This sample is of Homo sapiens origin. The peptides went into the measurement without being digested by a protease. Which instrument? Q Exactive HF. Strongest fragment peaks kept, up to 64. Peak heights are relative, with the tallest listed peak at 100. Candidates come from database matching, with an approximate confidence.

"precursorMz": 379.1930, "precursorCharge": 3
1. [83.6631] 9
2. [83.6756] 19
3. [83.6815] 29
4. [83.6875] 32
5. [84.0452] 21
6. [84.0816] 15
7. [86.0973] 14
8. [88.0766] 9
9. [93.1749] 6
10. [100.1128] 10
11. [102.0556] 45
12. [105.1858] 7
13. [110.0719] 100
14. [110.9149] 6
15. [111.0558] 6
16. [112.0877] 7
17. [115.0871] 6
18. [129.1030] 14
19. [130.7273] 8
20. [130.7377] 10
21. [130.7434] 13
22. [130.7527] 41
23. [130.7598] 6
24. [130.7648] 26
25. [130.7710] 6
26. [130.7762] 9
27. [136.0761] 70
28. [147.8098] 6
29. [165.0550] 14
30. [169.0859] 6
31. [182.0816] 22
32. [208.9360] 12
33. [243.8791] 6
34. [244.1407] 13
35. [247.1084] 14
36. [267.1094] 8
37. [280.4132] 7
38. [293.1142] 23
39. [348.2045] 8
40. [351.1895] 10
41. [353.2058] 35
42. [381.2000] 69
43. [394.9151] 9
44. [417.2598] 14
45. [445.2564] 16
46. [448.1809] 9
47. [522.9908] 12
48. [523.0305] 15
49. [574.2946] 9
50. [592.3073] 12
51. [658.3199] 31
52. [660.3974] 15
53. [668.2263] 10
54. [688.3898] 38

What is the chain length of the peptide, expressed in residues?
Length: 9 residues.

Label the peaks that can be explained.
{"84.0452": "imm(E-H2O)", "86.0973": "imm(L/I)", "102.0556": "imm(E)", "110.0719": "imm(H)", "112.0877": "imm(R-NH3)", "136.0761": "imm(Y)", "182.0816": "y1", "244.1407": "b2", "267.1094": "internal-HE", "293.1142": "y2-H2O", "348.2045": "internal-PLH", "353.2058": "a3", "381.2000": "b3", "445.2564": "internal-HPPL", "448.1809": "y3", "658.3199": "y5", "660.3974": "a6", "688.3898": "b6"}

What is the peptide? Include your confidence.
RSHPPLHEY (98%)

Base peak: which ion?
You are looking at imm(H) at m/z 110.0719, which corresponds to the immonium ion of histidine.

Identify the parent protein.
Transforming growth factor-beta receptor-associated protein 1 (TGFBRAP1, Q8WUH2), residues 399 to 407.